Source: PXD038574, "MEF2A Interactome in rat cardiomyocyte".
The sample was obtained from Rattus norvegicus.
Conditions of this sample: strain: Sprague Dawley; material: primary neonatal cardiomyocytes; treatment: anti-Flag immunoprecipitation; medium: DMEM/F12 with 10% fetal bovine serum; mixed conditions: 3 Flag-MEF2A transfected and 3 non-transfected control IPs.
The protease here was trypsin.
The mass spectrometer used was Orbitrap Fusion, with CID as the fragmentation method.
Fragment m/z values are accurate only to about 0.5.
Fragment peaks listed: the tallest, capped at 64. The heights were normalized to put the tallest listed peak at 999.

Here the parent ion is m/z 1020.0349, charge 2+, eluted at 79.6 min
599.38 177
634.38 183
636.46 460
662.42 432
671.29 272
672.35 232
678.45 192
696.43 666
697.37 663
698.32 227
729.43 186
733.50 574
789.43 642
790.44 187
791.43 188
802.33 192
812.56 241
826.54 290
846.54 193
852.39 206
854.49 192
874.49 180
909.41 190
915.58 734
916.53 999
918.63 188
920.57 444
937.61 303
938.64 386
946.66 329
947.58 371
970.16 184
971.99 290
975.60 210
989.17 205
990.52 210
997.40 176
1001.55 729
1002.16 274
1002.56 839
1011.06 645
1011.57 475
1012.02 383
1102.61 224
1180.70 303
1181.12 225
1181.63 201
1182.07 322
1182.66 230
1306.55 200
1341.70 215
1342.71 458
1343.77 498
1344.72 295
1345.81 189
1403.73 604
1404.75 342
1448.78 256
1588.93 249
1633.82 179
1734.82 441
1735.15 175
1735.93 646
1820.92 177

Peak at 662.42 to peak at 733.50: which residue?
It works out to 71.08, which fits alanine (A) (residue mass 71.04).

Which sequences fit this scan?
1. [+304.2054]-TGQAAGFSYTDANK[+304.2054] 0.99

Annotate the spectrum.
1011.06 (precursor-H2O++), 1403.73 (b(11)), 733.50 (b(5)), 636.46 (y(3)), 662.42 (b(4)), 1404.75 (b(11) isotope), 937.61 (b(7)), 1448.78 (y(11)), 1588.93 (b(13)), 1102.61 (y(7)), 852.39 (y(5)), 1306.55 (y(9)), 634.38 (a(4)), 1633.82 (y(13))

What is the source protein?
Cytochrome c, somatic (Cycs, P62898), residues 41 to 54; number of other genes with the same peptide: 1.